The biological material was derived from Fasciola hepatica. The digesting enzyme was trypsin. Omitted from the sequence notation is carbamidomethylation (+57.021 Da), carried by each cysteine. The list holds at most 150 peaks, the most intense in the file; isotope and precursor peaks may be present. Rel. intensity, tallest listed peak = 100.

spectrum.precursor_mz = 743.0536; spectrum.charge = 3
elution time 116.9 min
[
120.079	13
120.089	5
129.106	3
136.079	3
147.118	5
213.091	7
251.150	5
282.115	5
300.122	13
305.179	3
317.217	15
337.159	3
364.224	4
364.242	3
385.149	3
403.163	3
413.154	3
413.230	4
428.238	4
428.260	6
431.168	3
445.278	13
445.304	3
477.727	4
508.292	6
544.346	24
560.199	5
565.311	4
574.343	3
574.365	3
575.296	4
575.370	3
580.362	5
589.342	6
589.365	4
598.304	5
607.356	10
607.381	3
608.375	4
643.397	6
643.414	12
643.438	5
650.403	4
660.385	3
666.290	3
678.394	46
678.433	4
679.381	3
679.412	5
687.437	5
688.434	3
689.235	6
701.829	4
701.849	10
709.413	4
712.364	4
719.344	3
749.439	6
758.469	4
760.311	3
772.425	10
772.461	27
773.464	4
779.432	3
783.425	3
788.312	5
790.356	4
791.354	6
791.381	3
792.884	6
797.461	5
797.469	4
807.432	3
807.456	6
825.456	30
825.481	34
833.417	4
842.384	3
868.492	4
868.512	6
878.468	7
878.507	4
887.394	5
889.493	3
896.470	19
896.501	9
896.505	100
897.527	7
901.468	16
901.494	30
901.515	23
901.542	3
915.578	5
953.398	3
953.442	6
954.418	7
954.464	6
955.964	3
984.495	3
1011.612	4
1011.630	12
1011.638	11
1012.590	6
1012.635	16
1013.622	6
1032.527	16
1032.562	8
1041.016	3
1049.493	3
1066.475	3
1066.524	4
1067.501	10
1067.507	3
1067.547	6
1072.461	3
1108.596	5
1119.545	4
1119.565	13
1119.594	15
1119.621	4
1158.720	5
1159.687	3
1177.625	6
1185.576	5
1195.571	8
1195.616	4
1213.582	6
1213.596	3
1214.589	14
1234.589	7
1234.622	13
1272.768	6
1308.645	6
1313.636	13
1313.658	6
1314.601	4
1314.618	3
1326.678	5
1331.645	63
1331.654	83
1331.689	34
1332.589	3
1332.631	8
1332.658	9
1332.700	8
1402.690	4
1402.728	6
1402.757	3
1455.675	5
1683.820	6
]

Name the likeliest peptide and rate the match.
1) LHLGSVAFAPDSMEEVVQGLK (0.99)

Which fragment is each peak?
imm F 120.079, b2 251.150, internal PDS 300.122, y3 317.217, b3 364.242, b8++ 413.230, y4 445.278, b5 508.292, y5 544.346, internal PDSME 560.199, b6-H2O 589.342, b12++ 598.304, b6 607.356, y6 643.414, a7 650.403, b7-H2O 660.385, b7 678.394, y13++ 701.849, b14-H2O++ 719.344, y7 772.461, y7 13C 773.464, b15++ 792.884, a8 797.469, b8-H2O 807.456, b8 825.456, b16-H2O++ 833.417, b9 896.501, y8 901.494, b18++ 955.964, b19++ 984.495, y9 1032.527, b20++ 1041.016, b11 1108.596, y10 1119.565, b12 1195.616, y11 1234.589, b13-H2O 1308.645, y12-H2O 1313.636, y12-NH3 1314.601, b13 1326.678, y12 1331.654, y13 1402.690, b14 1455.675, b16 1683.820

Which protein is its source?
Phospholipid-transporting ATPase (D915_003458, A0A4E0RFL8), residues 426 to 446.